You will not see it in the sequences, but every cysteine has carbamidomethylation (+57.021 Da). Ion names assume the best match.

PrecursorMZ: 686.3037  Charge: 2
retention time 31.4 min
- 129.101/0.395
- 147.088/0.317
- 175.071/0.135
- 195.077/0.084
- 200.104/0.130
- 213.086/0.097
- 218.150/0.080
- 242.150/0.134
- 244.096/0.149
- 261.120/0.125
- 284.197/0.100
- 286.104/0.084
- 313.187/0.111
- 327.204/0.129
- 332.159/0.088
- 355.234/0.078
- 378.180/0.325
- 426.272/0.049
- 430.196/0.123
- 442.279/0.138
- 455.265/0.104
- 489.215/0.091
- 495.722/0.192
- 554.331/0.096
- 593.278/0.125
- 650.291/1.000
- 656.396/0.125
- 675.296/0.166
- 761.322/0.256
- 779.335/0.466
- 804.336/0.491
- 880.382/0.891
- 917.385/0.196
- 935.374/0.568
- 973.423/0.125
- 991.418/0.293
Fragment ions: 218.15 is y2, 378.18 is y3, 593.28 is y5, 650.29 is y6, 779.34 is b7, 129.10 is y1-H2O, 761.32 is b7-H2O
Candidate: YLMGEQGQSCAK
Conf.: 0.85
Also possible: none
Elemental formula: C56H90N16O20S2
Monoisotopic mass: 1370.5959 Da
Precursor error: -2.2 ppm
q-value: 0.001
From protein: Protein phosphatase 1D (Ppm1d, Q9QZ67)
Location: 330-341
Taxon: Mus musculus
Neutral mass: 1370.593 Da

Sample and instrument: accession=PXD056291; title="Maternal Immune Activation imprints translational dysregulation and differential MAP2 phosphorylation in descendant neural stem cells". Species sampled: Mus musculus. Neural stem cells were derived from mouse fetuses of dams treated with Poly I:C (maternal immune stimulation) or saline. Cells were compared as undifferentiated NSCs and after 7 days of differentiation by proteomics and phosphoproteomics, to find protein and phosphorylation changes, notably in MAP proteins. Experimental condition: material: neural stem cell line from fetal forebrain. Proteins were digested with trypsin. Which instrument? Q Exactive.